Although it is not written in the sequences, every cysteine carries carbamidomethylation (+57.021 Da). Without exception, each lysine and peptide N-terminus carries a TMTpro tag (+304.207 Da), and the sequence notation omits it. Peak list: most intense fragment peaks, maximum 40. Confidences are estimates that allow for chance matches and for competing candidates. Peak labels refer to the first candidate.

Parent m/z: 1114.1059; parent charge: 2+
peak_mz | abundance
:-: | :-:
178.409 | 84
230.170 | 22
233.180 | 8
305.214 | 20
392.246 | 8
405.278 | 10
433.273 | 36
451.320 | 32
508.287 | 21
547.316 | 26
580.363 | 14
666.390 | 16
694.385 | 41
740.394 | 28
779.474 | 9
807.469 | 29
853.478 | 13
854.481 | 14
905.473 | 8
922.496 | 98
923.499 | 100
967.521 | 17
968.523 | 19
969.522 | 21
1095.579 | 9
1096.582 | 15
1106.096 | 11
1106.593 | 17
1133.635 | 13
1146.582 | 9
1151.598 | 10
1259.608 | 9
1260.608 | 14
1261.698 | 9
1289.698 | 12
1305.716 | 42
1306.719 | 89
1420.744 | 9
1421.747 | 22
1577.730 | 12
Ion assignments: 305.214 -> tag ion | 405.278 -> a1 | 433.273 -> b1 | 451.320 -> y1 | 547.316 -> b2 | 580.363 -> y2 | 666.390 -> a3 | 694.385 -> b3 | 740.394 -> y3 | 779.474 -> a4 | 807.469 -> b4 | 853.478 -> y4 | 854.481 -> y4 isotope | 905.473 -> b5-NH3 | 922.496 -> b5 | 923.499 -> b5 isotope | 967.521 -> y5 | 968.523 -> y5 isotope | 969.522 -> y5 2nd isotope | 1095.579 -> y6 | 1305.716 -> y8 | 1420.744 -> y9
Likeliest peptide: QNFIDPLQNLCEK (confident)
Modified residues: only the fixed ones
Backbone bonds with an ion: 11 of 12
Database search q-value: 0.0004
Source protein: Endophilin-A2 (SH3GL1, Q99961)
Protein positions: 137-149
Species: Homo sapiens
Observed mass: 2226.197 Da
Residues whose order the peaks leave open: P6-L7

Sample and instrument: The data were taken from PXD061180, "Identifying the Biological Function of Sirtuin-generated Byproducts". The analysed material came from Homo sapiens. Experimental condition: strain: HCT116; material: cell lysate; extract: soluble fraction after 48-58 °C heat gradient; multiplexed treatments: water control, O-acetyl-ADP-ribose, ADP-ribose, nicotinamide, NAD, AMP (1 mM each). Protease: trypsin. The measurements used Orbitrap Fusion Lumos as the mass spectrometer and HCD for fragmentation.